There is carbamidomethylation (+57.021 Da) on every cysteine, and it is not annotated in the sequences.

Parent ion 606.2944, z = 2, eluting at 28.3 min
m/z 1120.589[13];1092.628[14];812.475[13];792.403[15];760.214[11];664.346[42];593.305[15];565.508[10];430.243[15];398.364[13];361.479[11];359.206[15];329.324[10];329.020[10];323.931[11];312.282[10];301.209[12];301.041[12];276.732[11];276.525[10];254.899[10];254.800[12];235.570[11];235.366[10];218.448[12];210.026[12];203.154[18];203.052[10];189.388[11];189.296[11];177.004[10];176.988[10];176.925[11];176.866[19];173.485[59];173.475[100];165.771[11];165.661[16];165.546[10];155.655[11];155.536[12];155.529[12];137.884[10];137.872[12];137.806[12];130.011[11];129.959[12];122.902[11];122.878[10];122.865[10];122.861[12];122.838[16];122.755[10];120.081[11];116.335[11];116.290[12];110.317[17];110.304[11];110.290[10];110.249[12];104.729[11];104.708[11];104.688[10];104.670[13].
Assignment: FGSQQAYAPSR
Reliability: fairly confident
Mods: none | Elemental formula: C53H78N16O17 | Monoisotopic mass: 1210.5731 Da | Matched intensity: 12% | Bond coverage: 5 of 10 | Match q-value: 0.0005 | Protein match: Phosphoenolpyruvate synthase (DVU_3237, Q725J3)
Fragment assignments: 120.081 Imm-F, 359.206 y3, 430.243 y4, 593.305 y5, 664.346 y6, 792.403 y7

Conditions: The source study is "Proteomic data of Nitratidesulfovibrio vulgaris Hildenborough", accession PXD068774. The biological source of the sample is Nitratidesulfovibrio vulgaris str. Hildenborough. The study examines how the sulfonamide antibiotic sulfamethoxazole (SMX) affects the physiology and proteome of the sulfate-reducing bacterium Nitratidesulfovibrio vulgaris Hildenborough, which transforms SMX anaerobically. Triplicate cultures grown on hydrogen plus acetate with sulfate, with or without 100 µM SMX, and SMX cultures grown with lactate and sulfate were harvested in stationary phase for label-free shotgun proteomics. Peptides were produced with trypsin as the protease. Run on Orbitrap Fusion, fragmented with HCD.